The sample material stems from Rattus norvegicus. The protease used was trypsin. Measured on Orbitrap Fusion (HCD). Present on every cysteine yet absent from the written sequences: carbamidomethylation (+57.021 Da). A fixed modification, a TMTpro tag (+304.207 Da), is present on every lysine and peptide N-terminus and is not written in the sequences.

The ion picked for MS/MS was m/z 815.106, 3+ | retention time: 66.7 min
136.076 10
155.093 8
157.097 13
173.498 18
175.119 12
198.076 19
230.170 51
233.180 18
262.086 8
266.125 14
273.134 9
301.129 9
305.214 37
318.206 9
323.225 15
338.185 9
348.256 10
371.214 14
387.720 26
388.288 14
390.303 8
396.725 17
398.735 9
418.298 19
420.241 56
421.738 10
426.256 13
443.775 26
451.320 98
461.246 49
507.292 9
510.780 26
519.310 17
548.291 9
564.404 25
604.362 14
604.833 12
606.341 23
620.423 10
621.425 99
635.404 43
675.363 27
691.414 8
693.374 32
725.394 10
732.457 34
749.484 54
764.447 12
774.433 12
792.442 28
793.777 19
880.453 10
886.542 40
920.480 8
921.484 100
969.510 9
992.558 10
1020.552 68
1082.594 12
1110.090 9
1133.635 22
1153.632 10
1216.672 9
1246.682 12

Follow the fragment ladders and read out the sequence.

The precursor at m/z 815.106, charge 3+, has a neutral mass of 2442.296 Da.

y ladder as read from the C-terminus, with water plus a proton (19.018) as the base:
y1 451.320: +432.302 = K(+304.21)
y2 564.404: +113.084 = L/I
y3 621.425: +57.021 = G
y4 749.484: +128.059 = Q
y5 886.542: +137.058 = H
From the last y ion to the intact peptide (MH+): 1556.76 = a gap that this step does not resolve

b series | from N-terminus | start H+ (1.007):
b1 420.241: +419.234 = D with the terminal +304.21
b2 519.310: +99.069 = V
b3 606.341: +87.031 = S
b4 693.374: +87.033 = S
b5 792.442: +99.068 = V
b6 921.484: +129.042 = E
b7 1020.552: +99.068 = V
b8 1133.635: +113.083 = L/I

b 1133.635 plus y 886.542 differs from the neutral mass plus two protons by 424.13 = a gap that this step does not resolve

Result: DVSSVEVL{424.13}HQGLK, incomplete where a mass is shown. Mass does not tell L from I, so L stands for either.

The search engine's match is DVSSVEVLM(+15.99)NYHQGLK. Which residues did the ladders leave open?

- M(+15.99)NY: calculated 424.142, observed 424.13
The whole peptide comes to 2442.307 Da, against 2442.296 measured.

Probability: 99%
Assignments: 136.08 -> imm. Y; 262.09 -> internal M(+15.99)N; 266.13 -> internal HQ; 273.13 -> internal YH-CO; 301.13 -> internal YH; 305.21 -> cleaved tag; 420.24 -> b1; 443.78 -> y5++; 451.32 -> y1; 519.31 -> b2; 564.40 -> y2; 606.34 -> b3; 621.43 -> y3; 675.36 -> b4-H2O; 693.37 -> b4; 732.46 -> y4-NH3; 749.48 -> y4; 764.45 -> a5; 774.43 -> b5-H2O; 792.44 -> b5; 793.78 -> precursor-CH4SO+++; 886.54 -> y5; 921.48 -> b6; 992.56 -> a7; 1020.55 -> b7; 1133.64 -> b8; 1216.67 -> b9-CH4SO; 1246.68 -> y8-CH4SO